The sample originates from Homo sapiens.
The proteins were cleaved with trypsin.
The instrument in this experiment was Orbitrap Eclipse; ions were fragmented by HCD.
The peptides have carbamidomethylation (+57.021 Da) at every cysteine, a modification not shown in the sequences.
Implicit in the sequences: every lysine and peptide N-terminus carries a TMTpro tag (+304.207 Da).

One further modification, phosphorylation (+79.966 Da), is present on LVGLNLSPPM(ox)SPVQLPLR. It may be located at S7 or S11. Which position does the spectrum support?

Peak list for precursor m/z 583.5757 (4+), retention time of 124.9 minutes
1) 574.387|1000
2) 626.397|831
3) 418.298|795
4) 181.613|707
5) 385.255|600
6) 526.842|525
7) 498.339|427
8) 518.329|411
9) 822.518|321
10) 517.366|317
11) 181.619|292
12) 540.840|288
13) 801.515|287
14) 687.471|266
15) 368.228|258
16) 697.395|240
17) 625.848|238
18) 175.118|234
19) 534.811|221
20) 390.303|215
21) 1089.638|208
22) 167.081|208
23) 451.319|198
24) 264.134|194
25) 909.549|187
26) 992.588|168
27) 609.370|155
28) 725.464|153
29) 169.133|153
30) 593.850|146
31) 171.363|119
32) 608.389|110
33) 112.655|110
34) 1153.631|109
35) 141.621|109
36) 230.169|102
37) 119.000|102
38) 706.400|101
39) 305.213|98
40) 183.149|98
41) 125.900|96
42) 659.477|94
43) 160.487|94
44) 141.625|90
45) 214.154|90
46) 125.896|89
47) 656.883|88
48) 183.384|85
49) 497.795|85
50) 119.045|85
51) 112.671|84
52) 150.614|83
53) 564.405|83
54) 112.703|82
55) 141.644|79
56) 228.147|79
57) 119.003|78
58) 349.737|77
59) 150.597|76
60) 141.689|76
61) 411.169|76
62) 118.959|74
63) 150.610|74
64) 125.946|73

Fits S7, not S11: y_11++ at 625.848, y_8+ at 909.549 and y_10+ at 1153.631. The modification resides on S7; written in full, LVGLNLS(ph)PPM(ox)SPVQLPLR.

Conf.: almost certain, 99%
Peak identities:
  175.118 y_1+
  305.213 cleaved tag
  368.228 y_3-NH3+
  385.255 y_3+
  390.303 a_1+
  418.298 b_1+
  498.339 y_4+
  517.366 b_2+
  574.387 b_3+
  593.850 y_11-CH4SO++
  609.370 y_5-NH3+
  625.848 y_11++
  626.397 y_5+
  659.477 a_4+
  687.471 b_4+
  725.464 y_6+
  801.515 b_5+
  822.518 y_7+
  909.549 y_8+
  992.588 y_9-CH4SO+
  1089.638 y_10-CH4SO+
  1153.631 y_10+